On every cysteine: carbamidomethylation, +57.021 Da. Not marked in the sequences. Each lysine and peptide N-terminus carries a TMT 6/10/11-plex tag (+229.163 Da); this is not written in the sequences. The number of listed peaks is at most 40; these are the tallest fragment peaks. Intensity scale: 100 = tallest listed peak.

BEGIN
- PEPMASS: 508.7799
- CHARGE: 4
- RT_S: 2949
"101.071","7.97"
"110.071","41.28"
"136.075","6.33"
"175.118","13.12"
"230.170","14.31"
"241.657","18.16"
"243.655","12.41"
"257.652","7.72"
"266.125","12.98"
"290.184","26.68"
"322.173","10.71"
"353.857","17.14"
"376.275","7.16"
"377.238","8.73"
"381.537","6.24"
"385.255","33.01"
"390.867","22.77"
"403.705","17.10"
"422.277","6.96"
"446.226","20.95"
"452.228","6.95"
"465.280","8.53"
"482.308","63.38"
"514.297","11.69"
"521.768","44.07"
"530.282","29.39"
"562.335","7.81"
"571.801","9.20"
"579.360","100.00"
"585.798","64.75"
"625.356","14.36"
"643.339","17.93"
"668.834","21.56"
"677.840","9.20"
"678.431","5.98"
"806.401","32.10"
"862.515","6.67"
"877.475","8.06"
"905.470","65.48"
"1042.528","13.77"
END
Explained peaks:
  175.118 y1
  385.255 y3
  482.308 y4
  241.657 y4^2
  579.360 y5
  290.184 y5^2
  678.431 y6
  862.515 y8
  377.238 b1
  514.297 b2
  257.652 b2^2
  643.339 b3
  322.173 b3^2
  806.401 b4
  403.705 b4^2
  905.470 b5
  1042.528 b6
  521.768 b6^2
  585.798 b7^2
  390.867 b7^3
  677.840 b9^2
  452.228 b9^3
  465.280 y4-17
  562.335 y5-17
  668.834 b9-18^2
  877.475 a5
  266.125 internal HQ
  101.071 imm(Q)
  110.071 imm(H)
  136.075 imm(Y)
  230.170 intact tag
Leading candidate: FHEYVHQPSVPPPLR
Confidence: almost certain
Alternative assignments: nothing close
Mods: only the fixed ones
Formula: C93[13C]4H143N24[15N]O23
Monoisotopic mass: 2031.0893 Da
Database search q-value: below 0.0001
Taxon: Felis catus
Residues the ladder does not order: P8-S9, P13-L14

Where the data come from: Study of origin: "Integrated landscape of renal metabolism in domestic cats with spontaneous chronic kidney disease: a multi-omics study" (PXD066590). The sample derives from Felis catus. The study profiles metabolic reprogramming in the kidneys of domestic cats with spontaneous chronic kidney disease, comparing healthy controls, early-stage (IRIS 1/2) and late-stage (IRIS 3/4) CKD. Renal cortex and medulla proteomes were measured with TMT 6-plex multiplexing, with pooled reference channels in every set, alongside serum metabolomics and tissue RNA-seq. Proteolytic enzyme: trypsin. Acquired on Orbitrap Fusion Lumos.